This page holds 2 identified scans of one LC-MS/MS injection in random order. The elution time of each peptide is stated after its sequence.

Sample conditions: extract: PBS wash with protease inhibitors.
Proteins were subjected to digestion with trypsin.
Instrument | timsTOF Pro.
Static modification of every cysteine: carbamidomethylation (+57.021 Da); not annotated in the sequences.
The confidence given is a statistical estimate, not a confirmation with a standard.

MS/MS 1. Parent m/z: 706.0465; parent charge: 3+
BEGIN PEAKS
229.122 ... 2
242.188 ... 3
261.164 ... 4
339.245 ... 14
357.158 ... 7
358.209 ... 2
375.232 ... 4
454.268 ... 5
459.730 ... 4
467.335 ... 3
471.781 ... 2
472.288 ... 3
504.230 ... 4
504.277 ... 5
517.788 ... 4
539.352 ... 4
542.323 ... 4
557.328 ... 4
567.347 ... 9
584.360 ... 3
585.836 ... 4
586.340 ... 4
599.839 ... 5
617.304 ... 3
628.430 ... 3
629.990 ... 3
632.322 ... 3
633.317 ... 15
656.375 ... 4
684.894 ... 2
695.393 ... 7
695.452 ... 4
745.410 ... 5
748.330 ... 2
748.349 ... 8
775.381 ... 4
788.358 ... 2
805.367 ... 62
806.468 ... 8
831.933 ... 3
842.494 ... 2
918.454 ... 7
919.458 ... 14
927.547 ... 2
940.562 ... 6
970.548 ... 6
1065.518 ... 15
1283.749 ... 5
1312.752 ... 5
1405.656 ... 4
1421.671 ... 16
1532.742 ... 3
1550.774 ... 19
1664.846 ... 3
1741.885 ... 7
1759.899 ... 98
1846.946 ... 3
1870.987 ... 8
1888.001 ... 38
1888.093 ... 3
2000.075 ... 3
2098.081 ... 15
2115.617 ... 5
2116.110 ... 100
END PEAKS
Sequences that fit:
  DLKPIKPMQFLGDEETVR (99%)
Fragment annotation:
BEGIN PEAKS
229.122 ... 2 (b2)
242.188 ... 3 (internal-LK)
261.164 ... 4 (?)
339.245 ... 14 (?)
357.158 ... 7 (internal-PMQ)
358.209 ... 2 (y3-NH3)
375.232 ... 4 (y3)
454.268 ... 5 (b4)
459.730 ... 4 (y8²⁺)
467.335 ... 3 (internal-KPIK)
471.781 ... 2 (?)
472.288 ... 3 (?)
504.230 ... 4 (internal-PMQF)
504.277 ... 5 (y4)
517.788 ... 4 (b9-NH3²⁺)
539.352 ... 4 (a5)
542.323 ... 4 (?)
557.328 ... 4 (?)
567.347 ... 9 (b5)
584.360 ... 3 (?)
585.836 ... 4 (?)
586.340 ... 4 (?)
599.839 ... 5 (b10²⁺)
617.304 ... 3 (?)
628.430 ... 3 (?)
629.990 ... 3 (?)
632.322 ... 3 (?)
633.317 ... 15 (y5)
656.375 ... 4 (b11²⁺)
684.894 ... 2 (b12²⁺)
695.393 ... 7 (internal-PIKPMQ)
695.452 ... 4 (b6)
745.410 ... 5 (?)
748.330 ... 2 (?)
748.349 ... 8 (y6)
775.381 ... 4 (y13²⁺)
788.358 ... 2 (y7-NH3)
805.367 ... 62 (y7)
806.468 ... 8 (?)
831.933 ... 3 (y14²⁺)
842.494 ... 2 (?)
918.454 ... 7 (y8)
919.458 ... 14 (?)
927.547 ... 2 (?)
940.562 ... 6 (?)
970.548 ... 6 (?)
1065.518 ... 15 (y9)
1283.749 ... 5 (?)
1312.752 ... 5 (?)
1405.656 ... 4 (?)
1421.671 ... 16 (y12)
1532.742 ... 3 (y13-NH3)
1550.774 ... 19 (?)
1664.846 ... 3 (?)
1741.885 ... 7 (b15)
1759.899 ... 98 (y15)
1846.946 ... 3 (?)
1870.987 ... 8 (y16-NH3)
1888.001 ... 38 (y16)
1888.093 ... 3 (?)
2000.075 ... 3 (?)
2098.081 ... 15 (?)
2115.617 ... 5 (?)
2116.110 ... 100 (prec)
END PEAKS
Retention time: 49.6 min

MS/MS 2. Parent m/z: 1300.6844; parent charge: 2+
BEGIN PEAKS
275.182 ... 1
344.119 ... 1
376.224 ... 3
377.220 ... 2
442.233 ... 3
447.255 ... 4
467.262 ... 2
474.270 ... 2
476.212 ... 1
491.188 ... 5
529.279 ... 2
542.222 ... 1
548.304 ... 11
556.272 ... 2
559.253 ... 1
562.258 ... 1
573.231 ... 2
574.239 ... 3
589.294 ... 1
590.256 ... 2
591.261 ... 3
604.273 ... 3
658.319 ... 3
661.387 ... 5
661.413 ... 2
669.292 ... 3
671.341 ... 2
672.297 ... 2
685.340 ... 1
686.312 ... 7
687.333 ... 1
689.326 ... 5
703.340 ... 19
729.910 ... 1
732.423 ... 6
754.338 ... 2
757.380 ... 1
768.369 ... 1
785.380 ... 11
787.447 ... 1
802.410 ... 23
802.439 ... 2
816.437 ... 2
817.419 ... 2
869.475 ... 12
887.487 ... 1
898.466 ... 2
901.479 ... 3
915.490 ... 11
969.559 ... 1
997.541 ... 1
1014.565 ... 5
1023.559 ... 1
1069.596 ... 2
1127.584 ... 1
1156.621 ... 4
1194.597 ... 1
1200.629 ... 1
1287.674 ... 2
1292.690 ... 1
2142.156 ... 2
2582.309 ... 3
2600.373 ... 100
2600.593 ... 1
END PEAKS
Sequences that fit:
  VINDNFVIVEGLMSTVHAITATQK (99%)
Fragment annotation:
BEGIN PEAKS
275.182 ... 1 (?)
344.119 ... 1 (internal-NDN)
376.224 ... 3 (y3)
377.220 ... 2 (?)
442.233 ... 3 (b4)
447.255 ... 4 (y4)
467.262 ... 2 (?)
474.270 ... 2 (internal-NFVI)
476.212 ... 1 (internal-DNFV)
491.188 ... 5 (internal-NDNF)
529.279 ... 2 (?)
542.222 ... 1 (?)
548.304 ... 11 (y5)
556.272 ... 2 (b5)
559.253 ... 1 (?)
562.258 ... 1 (?)
573.231 ... 2 (?)
574.239 ... 3 (?)
589.294 ... 1 (?)
590.256 ... 2 (?)
591.261 ... 3 (?)
604.273 ... 3 (?)
658.319 ... 3 (?)
661.387 ... 5 (y6)
661.413 ... 2 (?)
669.292 ... 3 (?)
671.341 ... 2 (?)
672.297 ... 2 (?)
685.340 ... 1 (b6-H2O)
686.312 ... 7 (b6-NH3)
687.333 ... 1 (?)
689.326 ... 5 (?)
703.340 ... 19 (b6)
729.910 ... 1 (?)
732.423 ... 6 (y7)
754.338 ... 2 (?)
757.380 ... 1 (?)
768.369 ... 1 (?)
785.380 ... 11 (b7-NH3)
787.447 ... 1 (?)
802.410 ... 23 (b7)
802.439 ... 2 (?)
816.437 ... 2 (?)
817.419 ... 2 (?)
869.475 ... 12 (y8)
887.487 ... 1 (?)
898.466 ... 2 (b8-NH3)
901.479 ... 3 (?)
915.490 ... 11 (b8)
969.559 ... 1 (?)
997.541 ... 1 (b9-NH3)
1014.565 ... 5 (b9)
1023.559 ... 1 (?)
1069.596 ... 2 (y10)
1127.584 ... 1 (?)
1156.621 ... 4 (y11)
1194.597 ... 1 (y22²⁺)
1200.629 ... 1 (b11)
1287.674 ... 2 (y12)
1292.690 ... 1 (?)
2142.156 ... 2 (y20-NH3)
2582.309 ... 3 (?)
2600.373 ... 100 (prec)
2600.593 ... 1 (?)
END PEAKS
Retention time: 83.0 min